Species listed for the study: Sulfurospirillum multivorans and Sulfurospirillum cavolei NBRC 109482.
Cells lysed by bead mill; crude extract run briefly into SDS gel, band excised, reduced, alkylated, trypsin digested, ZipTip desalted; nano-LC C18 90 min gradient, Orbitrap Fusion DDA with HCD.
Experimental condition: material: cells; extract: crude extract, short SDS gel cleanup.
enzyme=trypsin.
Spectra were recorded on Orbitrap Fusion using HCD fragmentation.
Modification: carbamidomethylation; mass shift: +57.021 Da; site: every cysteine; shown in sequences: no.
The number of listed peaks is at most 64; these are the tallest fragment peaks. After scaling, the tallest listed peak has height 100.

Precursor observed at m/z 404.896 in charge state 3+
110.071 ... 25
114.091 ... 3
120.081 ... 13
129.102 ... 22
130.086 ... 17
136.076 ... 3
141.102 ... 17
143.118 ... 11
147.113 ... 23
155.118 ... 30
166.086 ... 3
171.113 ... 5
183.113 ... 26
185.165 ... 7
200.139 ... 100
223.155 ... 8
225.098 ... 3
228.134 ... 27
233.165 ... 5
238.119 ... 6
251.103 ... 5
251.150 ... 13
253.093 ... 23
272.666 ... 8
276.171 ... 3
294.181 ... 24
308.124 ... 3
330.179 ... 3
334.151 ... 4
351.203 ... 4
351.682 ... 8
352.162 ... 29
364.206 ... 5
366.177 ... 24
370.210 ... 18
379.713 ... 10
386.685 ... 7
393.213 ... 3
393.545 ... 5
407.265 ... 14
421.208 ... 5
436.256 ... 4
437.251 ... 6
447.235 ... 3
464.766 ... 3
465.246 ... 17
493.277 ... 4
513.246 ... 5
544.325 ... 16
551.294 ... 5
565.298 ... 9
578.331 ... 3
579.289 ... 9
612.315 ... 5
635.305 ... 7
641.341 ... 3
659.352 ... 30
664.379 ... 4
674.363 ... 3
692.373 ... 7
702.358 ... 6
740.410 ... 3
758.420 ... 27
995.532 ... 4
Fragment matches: y1+ 147.113 | y2+ 294.181 | y3+ 407.265 | y4+ 544.325 | y4++ 272.666 | y5+ 659.352 | y5++ 330.179 | y6+ 758.420 | y6++ 379.713 | y7++ 436.256 | y8++ 464.766 | y9++ 493.277 | b2+ 228.134 | y1-H2O+ 129.102 | y1-NH3+ 130.086 | y2-H2O+ 276.171 | y5-H2O+ 641.341 | y6-H2O+ 740.410 | b5-H2O+ 437.251 | a2+ 200.139 | int. IG-CO 143.118 | int. IG 171.113 | int. HI-CO 223.155 | int. DH-CO 225.098 | int. HI 251.150 | int. DH 253.093 | int. VDH 352.162 | int. DHI 366.177 | int. LVDH 465.246 | int. DHIF 513.246 | imm(H) 110.071 | imm(F) 120.081
Hits:
1) NIGGLVDHIFK (very strong)
Modified residues: none; Formula: C56H89N15O15; Explained intensity: 70%; Bonds covered: 9 of 10; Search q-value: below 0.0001; Protein: DNA-directed RNA polymerase subunit beta' (rpoC, A0AA86AKX5); Position in protein: 597-607; Neutral mass: 1211.666 Da